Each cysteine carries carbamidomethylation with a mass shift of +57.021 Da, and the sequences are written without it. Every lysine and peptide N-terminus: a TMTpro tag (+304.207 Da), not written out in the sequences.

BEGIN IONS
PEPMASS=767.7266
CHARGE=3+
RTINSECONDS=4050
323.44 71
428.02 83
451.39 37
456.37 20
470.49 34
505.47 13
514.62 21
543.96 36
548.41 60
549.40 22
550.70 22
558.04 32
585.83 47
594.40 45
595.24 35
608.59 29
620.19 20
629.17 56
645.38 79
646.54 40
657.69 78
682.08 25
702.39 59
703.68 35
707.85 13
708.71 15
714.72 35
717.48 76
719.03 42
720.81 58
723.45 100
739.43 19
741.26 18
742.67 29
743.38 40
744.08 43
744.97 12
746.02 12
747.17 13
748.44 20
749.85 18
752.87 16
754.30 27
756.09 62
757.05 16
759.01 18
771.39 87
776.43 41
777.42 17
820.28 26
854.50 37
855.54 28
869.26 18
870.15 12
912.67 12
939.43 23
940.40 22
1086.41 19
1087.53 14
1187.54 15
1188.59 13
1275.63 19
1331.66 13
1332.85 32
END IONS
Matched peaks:
* 451.39 = y1 +K
* 548.41 = y2 +P
* 645.38 = y3 +P
* 323.44 = y3++
* 702.39 = y4 +G
* 558.04 = y8++
* 608.59 = y9++ +T
* 682.08 = y10++ +F
* 776.43 = b5
* 939.43 = b6 +Y
* 1187.54 = b8 +FT
* 594.40 = b8++
* 1331.66 = b10 +SG
* 754.30 = y11-H2O++
* 707.85 = b11-H2O++
* 748.44 = a5
* 771.39 = y5-H3PO4 or y12-H3PO4++
* 549.40 = y2 13C
* 646.54 = y3 13C
* 777.42 = b5 13C
* 1188.59 = b8 13C
Possible sequences:
#1 ESAAIYFTSGTS(ph)GPPK | likely
#2 ESAAIYFTS(ph)GTSGPPK | unlikely
#3 ESAAIYFTSGT(ph)SGPPK | unlikely
Same sequence; the site is what is uncertain.
From protein: Acyl-coenzyme A synthetase ACSM2, mitochondrial (Acsm2, Q8K0L3)
Residues: 214-229
Species: Mus musculus
Neutral mass: 2300.158 Da

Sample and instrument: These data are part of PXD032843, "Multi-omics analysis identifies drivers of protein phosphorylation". Taxonomy: Mus musculus. Sample details: strain: Collaborative Cross strains (mixed in multiplex); material: kidney; treatment: fasted 6 hours; extract: Fe-NTA phosphopeptide enrichment; multiplexed samples: male and female mice of 58 Collaborative Cross strains plus pooled reference. The proteins had been digested by trypsin. The fragments were produced by CID. Expect fragment mass errors of up to 0.5 m/z.